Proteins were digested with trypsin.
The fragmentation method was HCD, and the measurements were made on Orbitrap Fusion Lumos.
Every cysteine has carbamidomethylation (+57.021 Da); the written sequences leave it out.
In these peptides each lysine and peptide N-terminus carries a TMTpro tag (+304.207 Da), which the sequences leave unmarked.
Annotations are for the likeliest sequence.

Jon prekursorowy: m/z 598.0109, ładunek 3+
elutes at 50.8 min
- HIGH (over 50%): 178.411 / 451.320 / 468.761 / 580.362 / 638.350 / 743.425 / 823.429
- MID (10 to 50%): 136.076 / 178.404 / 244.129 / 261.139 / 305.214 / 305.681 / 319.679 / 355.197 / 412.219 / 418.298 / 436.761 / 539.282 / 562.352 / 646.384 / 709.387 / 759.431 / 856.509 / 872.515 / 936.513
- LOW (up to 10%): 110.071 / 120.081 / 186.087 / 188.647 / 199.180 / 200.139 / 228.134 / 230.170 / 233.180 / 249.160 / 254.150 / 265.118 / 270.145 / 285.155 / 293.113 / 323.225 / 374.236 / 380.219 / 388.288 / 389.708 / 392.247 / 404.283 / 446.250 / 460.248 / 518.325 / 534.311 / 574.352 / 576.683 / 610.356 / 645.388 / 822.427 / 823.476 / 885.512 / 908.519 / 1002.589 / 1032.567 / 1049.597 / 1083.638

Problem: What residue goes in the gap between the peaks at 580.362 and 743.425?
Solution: A difference of 163.063 is observed; it matches tyrosine (Y), residue mass 163.063.

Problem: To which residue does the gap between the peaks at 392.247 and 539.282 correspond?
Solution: Taking the difference yields 147.035, in agreement with methionine (M) with oxidation, residue mass 147.035.

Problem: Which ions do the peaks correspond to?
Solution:
- y1+ +K, 451.32
- y2+ +E, 580.36
- y3+ +Y, 743.43
- y4+ +L, 856.51
- y6+ +NL, 1083.64
- b1+ +S, 392.25
- b2+ +M[Oxidation], 539.28
- b3+ +V, 638.35
- b4+ +A, 709.39
- b5+ +N, 823.43
- b6+ +L, 936.51
- b7+ +L, 1049.60
- y2-H2O+, 562.35
- b3-CH4SO+, 574.35
- b4-CH4SO+, 645.39
- b5-CH4SO+, 759.43
- b6-CH4SO+, 872.52
- b7-NH3+, 1032.57
- a3+, 610.36
- a6+, 908.52
- internal AN, 186.09
- internal NL-CO, 200.14
- internal NL, 228.13
- internal YE-CO, 265.12
- internal VAN, 285.16
- internal YE, 293.11
- imm Y, 136.08
- whole tag, 305.21

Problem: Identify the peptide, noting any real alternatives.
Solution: SM[Oxidation]VANLLYEK (near certain)